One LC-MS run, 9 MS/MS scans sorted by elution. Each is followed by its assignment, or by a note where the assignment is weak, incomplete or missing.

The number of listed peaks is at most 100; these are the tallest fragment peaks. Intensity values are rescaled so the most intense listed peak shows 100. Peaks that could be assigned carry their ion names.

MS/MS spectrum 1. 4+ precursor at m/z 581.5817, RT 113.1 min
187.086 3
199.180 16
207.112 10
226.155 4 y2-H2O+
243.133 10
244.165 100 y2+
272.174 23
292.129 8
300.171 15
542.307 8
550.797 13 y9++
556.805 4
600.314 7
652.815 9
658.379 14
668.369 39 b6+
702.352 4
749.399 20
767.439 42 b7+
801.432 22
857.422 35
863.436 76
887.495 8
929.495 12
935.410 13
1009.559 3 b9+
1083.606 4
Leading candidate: ETRAPLVLEIVPHKHEIDPK at M+2 (0.90)
Theoretical neutral mass: 2320.2903 Da | Explained intensity: 39% | Species: Pseudomonas putida

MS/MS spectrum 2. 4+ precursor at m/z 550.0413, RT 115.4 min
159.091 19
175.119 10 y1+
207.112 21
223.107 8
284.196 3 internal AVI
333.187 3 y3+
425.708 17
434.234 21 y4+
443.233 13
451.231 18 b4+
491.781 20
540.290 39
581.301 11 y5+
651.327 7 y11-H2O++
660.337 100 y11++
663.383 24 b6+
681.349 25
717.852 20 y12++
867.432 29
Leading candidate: LEHAVIVDPVRQEEFTASR at M+1 (0.85)
Theoretical neutral mass: 2195.1335 Da | Explained intensity: 53% | Species: Pseudomonas putida

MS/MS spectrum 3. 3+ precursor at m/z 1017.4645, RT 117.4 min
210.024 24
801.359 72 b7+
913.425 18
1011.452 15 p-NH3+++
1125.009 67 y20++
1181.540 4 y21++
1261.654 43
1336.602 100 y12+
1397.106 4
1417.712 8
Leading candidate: KEDEDALPVEDENTKPEDDAYLAETGR at M+1 (0.60)

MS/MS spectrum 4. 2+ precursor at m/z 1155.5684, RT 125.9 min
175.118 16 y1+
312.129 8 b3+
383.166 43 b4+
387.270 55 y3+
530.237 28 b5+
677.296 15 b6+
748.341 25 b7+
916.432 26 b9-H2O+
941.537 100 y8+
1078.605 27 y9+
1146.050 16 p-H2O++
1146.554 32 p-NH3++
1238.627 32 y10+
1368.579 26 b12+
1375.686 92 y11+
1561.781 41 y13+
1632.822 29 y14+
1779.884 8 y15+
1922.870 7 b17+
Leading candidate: SSHAFFASVHC[+57.0215]HPQTLDVLR at M+1 (0.99)
Theoretical neutral mass: 2308.1171 Da | Explained intensity: 100% | Species: Pseudomonas putida

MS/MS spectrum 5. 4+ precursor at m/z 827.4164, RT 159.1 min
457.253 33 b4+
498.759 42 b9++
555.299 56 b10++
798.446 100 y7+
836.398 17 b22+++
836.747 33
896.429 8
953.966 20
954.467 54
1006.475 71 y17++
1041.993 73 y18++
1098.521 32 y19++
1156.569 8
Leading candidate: RKGDPALEELLAGC[+57.0215]YRPQAEHDPVADLQR at M+2 (0.60)

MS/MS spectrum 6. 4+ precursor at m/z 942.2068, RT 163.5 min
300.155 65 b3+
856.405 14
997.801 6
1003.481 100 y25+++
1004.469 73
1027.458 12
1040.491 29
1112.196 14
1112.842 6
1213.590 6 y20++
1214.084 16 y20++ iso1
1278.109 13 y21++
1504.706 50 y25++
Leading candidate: EAVLQSQPENLEFLIVDHSKEEGYEHHSQWGK at M+2 (0.60)

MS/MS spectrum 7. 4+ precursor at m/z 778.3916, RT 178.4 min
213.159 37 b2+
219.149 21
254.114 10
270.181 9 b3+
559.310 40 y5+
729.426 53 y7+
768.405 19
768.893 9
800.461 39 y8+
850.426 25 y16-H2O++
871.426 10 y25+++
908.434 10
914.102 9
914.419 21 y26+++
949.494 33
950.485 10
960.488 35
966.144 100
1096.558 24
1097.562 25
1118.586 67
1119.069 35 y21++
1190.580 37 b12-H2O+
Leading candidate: IVGVETGGC[+57.0215]PHTAIREDASMN[+0.9840]LAAVEALAR at M+1 (0.45) or IVGVETGGC[+57.0215]PHTAIREDASMNLAAVEALAR at M+2 (0.45)
Deamidation and a 13C precursor both add about 1 Da.
Species: Pseudomonas putida

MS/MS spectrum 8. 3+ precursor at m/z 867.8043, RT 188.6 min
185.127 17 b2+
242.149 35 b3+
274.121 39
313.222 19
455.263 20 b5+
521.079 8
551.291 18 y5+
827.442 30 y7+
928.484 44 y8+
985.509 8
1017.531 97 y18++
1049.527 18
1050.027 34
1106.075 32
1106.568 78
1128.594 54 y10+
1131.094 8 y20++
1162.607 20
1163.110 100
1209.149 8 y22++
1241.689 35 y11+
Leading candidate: IAGVNIPDN[+0.9840]KHTVISLTYIYGVGR (0.80)

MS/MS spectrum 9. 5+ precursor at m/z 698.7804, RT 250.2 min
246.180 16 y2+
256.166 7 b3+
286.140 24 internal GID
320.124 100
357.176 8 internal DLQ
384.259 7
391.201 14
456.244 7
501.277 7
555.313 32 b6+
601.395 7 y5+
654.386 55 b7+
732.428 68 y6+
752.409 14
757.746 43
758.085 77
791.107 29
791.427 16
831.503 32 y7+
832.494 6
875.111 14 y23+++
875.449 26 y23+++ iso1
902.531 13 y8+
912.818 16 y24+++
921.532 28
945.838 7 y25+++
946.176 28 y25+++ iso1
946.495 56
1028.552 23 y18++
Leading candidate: VVGIDAVVLSTQHNPEVSQKDLQEAVMELIVK at M+1 (0.85)
Theoretical neutral mass: 3487.8596 Da | Explained intensity: 48% | Species: Pseudomonas putida

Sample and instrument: Material from Pseudomonas putida KT2440 was analysed. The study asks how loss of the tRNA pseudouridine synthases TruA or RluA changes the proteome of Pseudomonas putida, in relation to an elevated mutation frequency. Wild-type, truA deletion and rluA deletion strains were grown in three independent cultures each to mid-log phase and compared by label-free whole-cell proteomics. Conditions of this sample: strain: PaW85 (KT2440 isogenic); material: whole cells; genotype: wild type; medium: M9 glucose + casamino acids; time: mid-log phase. enzyme=trypsin. Instrument of acquisition: LTQ Orbitrap XL.